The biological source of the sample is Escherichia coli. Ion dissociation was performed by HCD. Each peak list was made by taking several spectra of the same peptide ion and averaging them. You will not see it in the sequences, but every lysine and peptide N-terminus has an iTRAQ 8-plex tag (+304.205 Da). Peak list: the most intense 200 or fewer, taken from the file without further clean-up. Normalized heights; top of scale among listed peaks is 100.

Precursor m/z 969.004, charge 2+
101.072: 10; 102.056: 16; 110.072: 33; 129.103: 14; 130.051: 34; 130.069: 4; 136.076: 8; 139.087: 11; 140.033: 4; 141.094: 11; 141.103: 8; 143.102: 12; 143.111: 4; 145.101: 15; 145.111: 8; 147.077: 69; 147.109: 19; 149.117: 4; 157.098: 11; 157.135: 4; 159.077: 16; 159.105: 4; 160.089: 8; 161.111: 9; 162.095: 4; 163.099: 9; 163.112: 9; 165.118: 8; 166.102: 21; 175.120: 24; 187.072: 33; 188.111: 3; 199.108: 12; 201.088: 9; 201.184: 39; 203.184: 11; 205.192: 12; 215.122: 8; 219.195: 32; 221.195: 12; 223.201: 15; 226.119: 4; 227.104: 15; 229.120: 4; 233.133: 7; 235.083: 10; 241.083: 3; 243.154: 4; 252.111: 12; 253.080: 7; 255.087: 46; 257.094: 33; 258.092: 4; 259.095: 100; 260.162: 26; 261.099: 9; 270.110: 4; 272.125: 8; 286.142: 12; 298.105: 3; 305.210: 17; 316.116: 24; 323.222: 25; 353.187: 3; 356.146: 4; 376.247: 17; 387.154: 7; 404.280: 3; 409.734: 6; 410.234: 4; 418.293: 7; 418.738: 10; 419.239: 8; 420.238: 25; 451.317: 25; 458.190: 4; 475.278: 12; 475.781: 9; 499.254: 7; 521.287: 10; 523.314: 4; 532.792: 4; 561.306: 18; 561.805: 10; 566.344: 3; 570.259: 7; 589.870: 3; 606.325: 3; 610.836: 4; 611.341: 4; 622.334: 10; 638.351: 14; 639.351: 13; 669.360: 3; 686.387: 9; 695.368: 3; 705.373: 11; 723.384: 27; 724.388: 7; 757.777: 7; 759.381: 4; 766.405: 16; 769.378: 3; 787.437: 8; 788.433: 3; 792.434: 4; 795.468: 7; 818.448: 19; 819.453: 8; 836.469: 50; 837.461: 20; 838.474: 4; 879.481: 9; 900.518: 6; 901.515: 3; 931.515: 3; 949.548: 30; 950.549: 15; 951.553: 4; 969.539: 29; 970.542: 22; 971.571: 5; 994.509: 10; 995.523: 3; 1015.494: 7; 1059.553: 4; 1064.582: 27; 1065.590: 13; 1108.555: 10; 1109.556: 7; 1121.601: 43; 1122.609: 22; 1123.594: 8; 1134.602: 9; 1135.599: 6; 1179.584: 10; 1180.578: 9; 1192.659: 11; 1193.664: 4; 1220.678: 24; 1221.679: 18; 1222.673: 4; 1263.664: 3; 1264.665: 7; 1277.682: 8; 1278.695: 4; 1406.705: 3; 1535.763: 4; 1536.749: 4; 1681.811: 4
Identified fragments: y1 = 147.077, y2 = 260.162, b1 = 420.238, b2 = 521.287, b3 = 622.334, b4 = 723.384, b5 = 836.469, b6 = 949.548, b7 = 1064.582, b8 = 1121.601, b9 = 1220.678, b10 = 1277.682, b11 = 1406.705, b12 = 1535.763, y1-NH3 = 130.051, b4-H2O = 705.373, b5-H2O = 818.448, a9 = 1192.659, internal DGV = 272.125, internal IDG = 286.142, internal GEE-H2O = 298.105, internal GEE = 316.116, internal GEEA = 387.154, imm Q = 101.072, imm E = 102.056, intact tag = 305.210, b4 iso1 = 724.388, b5-H2O iso1 = 819.453, b5 iso1 = 837.461, b5 iso2 = 838.474, b6 iso1 = 950.549, b6 iso2 = 951.553, b7 iso1 = 1065.590, b8 iso1 = 1122.609, b8 iso2 = 1123.594, a9 iso1 = 1193.664, b9 iso1 = 1221.679, b9 iso2 = 1222.673, b10 iso1 = 1278.695, b12 iso1 = 1536.749
Candidate sequences:
1. DTTTIIDGVGEEAAIQ, very strong
Calculated monoisotopic mass: 1935.9944 Da
Explained intensity: 36%
Protein: Chaperonin GroEL (groEL, P0A6F5)
Residues: 328-343
Organism: Escherichia coli